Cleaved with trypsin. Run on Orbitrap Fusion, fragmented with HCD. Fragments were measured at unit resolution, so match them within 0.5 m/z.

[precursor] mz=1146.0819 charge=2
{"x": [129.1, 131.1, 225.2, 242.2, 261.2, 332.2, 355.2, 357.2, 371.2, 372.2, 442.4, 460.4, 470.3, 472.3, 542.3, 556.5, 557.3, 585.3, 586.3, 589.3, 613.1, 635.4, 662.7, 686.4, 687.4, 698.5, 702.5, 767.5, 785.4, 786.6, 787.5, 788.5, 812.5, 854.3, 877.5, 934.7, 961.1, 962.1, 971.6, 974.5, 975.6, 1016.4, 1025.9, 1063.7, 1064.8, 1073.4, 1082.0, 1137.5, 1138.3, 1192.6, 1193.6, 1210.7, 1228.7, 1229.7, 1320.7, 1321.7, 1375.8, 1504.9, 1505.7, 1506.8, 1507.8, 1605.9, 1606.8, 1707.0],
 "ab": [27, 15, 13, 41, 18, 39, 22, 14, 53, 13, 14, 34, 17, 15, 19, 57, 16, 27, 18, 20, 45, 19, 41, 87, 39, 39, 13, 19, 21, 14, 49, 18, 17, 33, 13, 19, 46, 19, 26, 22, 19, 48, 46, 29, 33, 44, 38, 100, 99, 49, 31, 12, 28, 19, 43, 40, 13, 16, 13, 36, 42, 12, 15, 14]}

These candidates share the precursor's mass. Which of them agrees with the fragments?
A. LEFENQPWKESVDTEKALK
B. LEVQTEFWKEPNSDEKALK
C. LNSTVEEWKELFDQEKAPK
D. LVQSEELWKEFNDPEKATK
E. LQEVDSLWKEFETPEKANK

Answer: E

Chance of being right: 99%
Fragment matches: 1137.5 is parent-H2O++ | 686.4 is y6 | 371.2 is b3 | 1192.6 is y10 | 787.5 is y7 | 961.1 is y16++ | 1025.9 is y17++ | 1320.7 is y11 | 1507.8 is y12 iso1 | 242.2 is b2 | 1321.7 is y11 iso1 | 332.2 is y3 | 687.4 is y6 iso1 | 1506.8 is y12 | 460.4 is y4 | 854.3 is y14++ | 1193.6 is y10 iso1 | 1063.7 is y9 | 1228.7 is b10 | 129.1 is y1-H2O | 585.3 is b5 | 971.6 is b8 | 785.4 is b7 | 589.3 is y5 | 1229.7 is b10 iso1 | 767.5 is b7-H2O | 788.5 is y7 iso1 | 261.2 is y2 | 470.3 is b4 | 1504.9 is b12 | 1606.8 is b13 iso1 | 1707.0 is y14 | 786.6 is b7 iso1 | 442.4 is y4-H2O or a4 | 1375.8 is b11 | 1505.7 is b12 iso1 | 225.2 is b2-NH3 | 372.2 is b3 iso1 | 1605.9 is b13 | 1210.7 is b10-H2O